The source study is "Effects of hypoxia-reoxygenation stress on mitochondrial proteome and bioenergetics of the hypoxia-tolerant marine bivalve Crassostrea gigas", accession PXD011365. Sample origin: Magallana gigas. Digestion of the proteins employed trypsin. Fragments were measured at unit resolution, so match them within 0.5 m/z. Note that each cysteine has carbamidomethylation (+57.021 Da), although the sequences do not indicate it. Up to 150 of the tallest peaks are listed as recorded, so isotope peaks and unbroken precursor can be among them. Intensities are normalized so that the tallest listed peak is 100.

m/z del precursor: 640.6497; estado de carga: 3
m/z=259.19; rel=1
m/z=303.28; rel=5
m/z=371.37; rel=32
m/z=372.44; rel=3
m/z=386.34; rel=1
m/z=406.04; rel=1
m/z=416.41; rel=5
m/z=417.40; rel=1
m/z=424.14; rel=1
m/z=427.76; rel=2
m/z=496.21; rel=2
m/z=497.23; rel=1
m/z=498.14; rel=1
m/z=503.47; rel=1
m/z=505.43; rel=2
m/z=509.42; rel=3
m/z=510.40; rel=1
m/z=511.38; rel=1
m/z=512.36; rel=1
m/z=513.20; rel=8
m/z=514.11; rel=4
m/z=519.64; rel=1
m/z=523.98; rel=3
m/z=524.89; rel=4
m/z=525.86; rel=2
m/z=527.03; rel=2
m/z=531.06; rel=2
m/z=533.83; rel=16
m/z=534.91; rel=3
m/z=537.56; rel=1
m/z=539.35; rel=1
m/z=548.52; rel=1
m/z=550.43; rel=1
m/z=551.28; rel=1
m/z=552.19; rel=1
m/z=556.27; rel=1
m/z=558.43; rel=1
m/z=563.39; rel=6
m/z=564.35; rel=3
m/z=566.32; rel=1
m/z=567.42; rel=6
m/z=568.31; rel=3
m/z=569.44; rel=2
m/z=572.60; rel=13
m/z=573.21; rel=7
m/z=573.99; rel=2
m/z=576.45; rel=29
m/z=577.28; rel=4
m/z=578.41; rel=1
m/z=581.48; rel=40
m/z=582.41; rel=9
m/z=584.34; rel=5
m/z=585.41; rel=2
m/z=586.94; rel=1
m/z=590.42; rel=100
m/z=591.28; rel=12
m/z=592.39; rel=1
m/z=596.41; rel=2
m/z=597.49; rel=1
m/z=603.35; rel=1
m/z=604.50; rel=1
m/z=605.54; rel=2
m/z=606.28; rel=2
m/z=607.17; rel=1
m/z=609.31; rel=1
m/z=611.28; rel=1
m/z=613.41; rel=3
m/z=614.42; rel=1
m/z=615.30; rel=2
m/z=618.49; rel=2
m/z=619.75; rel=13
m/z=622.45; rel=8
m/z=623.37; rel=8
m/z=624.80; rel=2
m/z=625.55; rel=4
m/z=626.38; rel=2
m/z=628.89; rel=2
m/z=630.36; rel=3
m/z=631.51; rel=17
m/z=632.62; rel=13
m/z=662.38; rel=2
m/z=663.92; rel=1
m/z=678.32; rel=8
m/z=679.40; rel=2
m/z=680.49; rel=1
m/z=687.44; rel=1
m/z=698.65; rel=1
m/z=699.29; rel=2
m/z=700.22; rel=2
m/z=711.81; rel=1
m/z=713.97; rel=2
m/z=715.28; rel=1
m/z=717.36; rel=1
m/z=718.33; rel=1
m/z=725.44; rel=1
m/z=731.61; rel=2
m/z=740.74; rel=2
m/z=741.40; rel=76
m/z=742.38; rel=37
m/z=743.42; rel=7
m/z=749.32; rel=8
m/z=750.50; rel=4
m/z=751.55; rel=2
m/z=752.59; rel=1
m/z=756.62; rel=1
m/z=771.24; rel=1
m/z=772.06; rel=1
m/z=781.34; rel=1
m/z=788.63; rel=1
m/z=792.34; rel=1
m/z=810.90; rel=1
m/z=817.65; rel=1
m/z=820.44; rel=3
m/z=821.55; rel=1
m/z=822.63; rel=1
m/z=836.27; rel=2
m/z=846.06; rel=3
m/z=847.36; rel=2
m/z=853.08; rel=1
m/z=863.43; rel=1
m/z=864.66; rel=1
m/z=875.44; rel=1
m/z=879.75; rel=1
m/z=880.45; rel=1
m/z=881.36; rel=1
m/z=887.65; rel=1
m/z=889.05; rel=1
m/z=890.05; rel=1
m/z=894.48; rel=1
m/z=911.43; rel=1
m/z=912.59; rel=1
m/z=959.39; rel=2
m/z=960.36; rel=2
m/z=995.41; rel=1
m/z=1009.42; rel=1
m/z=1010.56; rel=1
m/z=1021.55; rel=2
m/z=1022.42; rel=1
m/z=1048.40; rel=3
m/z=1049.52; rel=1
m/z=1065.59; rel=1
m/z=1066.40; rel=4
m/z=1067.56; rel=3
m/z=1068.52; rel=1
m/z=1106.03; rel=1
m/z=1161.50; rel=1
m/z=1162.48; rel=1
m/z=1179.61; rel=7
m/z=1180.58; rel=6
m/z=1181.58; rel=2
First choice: ELGHESLDQGIPPEEAAK
Match probability: 0.90
Mods: none
Cleavages seen: 3 of 17
Observed mass: 1918.927 Da
Residues whose order the peaks leave open: E1-Q9, P12-K18
Labelled peaks: 590.42 b11 2+ | 741.40 y7 | 581.48 b11-H2O 2+ | 371.37 y7 2+ | 533.83 b10 2+ | 678.32 y13 2+ or b13-H2O 2+ | 749.32 b7-NH3 | 1179.61 b11 | 1180.58 b11 iso1 | 1066.40 b10 | 750.50 b7-NH3 iso1 | 1067.56 b10 iso1 | 505.43 b9 2+